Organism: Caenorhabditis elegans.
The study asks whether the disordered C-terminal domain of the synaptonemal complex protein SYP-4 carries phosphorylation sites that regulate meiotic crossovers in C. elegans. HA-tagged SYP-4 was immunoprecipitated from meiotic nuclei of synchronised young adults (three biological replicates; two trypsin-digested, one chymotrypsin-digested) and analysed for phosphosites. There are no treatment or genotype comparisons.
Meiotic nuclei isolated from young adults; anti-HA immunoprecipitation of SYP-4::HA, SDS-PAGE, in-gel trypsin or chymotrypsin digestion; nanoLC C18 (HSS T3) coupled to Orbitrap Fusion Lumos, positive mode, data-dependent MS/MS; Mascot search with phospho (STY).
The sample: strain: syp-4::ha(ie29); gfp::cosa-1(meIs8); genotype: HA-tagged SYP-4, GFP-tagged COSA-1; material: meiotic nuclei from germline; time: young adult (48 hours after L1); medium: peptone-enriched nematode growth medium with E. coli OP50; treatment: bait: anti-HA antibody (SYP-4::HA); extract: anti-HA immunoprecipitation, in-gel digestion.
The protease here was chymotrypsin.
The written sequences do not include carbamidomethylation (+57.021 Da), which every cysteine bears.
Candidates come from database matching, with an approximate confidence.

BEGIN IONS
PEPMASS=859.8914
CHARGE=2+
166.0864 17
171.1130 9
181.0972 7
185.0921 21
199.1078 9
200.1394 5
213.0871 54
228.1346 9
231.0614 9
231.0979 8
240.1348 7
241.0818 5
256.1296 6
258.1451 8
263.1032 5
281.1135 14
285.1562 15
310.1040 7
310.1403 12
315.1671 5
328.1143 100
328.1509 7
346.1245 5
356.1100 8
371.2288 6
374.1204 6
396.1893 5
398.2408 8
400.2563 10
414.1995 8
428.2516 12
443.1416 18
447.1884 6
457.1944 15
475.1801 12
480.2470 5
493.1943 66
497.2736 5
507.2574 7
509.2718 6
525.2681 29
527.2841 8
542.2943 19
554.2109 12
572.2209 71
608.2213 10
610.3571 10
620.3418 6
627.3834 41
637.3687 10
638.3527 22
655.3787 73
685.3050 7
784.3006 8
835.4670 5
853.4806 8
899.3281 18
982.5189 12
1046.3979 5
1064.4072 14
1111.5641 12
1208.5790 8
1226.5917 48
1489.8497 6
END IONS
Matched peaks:
166.0864: y1
281.1135: y2
493.1943: y4
608.2213: y5
1064.4072: y9
258.1451: b2
315.1671: b3
428.2516: b4
542.2943: b5
655.3787: b6
853.4806: b8
982.5189: b9
1111.5641: b10
1226.5917: b11
263.1032: y2-H2O
475.1801: y4-H2O
1046.3979: y9-H2O
240.1348: b2-H2O
525.2681: b5-NH3
637.3687: b6-H2O
638.3527: b6-NH3
835.4670: b8-H2O
1208.5790: b11-H2O
400.2563: a4
627.3834: a6
171.1130: GI internal
181.0972: PT-H2O internal
185.0921: DP-CO internal
199.1078: PT internal
200.1394: IN-CO internal
213.0871: DP internal
228.1346: IN internal
231.0614: DD internal
231.0979: TE internal
285.1562: GIN internal
310.1403: PTE-H2O internal
328.1143: DPD internal
328.1509: PTE internal
356.1100: EED-H2O internal
374.1204: EED internal
398.2408: GINL internal
414.1995: EGIN internal
443.1416: DPDD internal
457.1944: PTEE internal
572.2209: PTEED internal
Hits:
- KEGINLPTEEDPDDF (secure)
Calculated mass: 1717.7683 Da
Precursor error: -0.0 ppm
Matched intensity: 86%
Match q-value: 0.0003
Protein match: Kynurenine--oxoglutarate transaminase (nkat-3, Q8MP09)
Protein positions: 369-383
Taxon: Caenorhabditis elegans
Observed mass: 1717.768 Da
Residues whose order the peaks leave open: K1-E2, P7-T8, P12-D13